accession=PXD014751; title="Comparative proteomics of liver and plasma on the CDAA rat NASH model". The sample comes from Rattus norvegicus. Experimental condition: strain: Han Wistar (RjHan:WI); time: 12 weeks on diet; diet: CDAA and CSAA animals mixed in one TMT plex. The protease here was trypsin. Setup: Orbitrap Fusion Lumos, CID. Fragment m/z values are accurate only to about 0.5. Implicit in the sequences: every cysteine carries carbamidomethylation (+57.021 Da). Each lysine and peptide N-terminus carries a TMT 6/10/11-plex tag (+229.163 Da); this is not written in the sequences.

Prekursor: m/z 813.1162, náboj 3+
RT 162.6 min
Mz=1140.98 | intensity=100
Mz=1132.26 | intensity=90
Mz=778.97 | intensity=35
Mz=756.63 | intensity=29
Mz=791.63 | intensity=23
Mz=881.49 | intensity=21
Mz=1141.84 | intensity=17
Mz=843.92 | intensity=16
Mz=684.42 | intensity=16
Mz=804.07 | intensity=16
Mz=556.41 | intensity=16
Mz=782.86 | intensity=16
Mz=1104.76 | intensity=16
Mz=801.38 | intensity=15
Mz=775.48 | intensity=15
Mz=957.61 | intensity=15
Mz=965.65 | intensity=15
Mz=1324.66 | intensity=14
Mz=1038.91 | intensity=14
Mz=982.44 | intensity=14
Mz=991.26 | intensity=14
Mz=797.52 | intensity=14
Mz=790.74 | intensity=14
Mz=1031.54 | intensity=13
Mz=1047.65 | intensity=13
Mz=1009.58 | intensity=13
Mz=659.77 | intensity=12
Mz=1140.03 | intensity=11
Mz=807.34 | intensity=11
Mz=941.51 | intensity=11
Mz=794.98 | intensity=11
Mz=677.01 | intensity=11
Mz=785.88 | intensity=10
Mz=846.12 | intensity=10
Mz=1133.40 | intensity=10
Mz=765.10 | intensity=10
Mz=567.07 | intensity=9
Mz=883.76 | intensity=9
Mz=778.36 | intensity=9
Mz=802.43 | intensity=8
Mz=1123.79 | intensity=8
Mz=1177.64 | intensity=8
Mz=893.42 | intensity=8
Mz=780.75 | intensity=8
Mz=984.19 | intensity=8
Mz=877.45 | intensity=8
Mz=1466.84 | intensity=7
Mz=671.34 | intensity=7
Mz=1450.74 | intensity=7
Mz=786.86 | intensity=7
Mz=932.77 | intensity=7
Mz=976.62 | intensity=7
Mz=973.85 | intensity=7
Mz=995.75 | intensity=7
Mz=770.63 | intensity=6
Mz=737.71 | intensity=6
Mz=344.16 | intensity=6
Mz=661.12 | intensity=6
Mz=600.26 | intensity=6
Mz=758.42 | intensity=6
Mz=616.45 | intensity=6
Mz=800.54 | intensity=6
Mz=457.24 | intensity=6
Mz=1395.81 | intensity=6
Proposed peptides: {"NLVQCIQNKPLYFADR": "99%"}
Monoisotopic mass: 2436.3353 Da | Intensity explained: 35% | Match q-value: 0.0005 | Neutral mass: 2436.327 Da | Stretches of unproven order: P10-L11, F13-D15
Assignments: y5 671.34; y7 881.49; y9 2+ 677.01; y11 2+ 797.52; y12 2+ 877.45; y13 2+ 941.51; y14 2+ 991.26; y14 3+ 661.12; y15 2+ 1047.65; b2 457.24; b3 556.41; b4 684.42; b6 957.61; b8 2+ 600.26; b9 2+ 778.97; b12 2+ 965.65; b15 2+ 1132.26; prec-H2O 3+ 807.34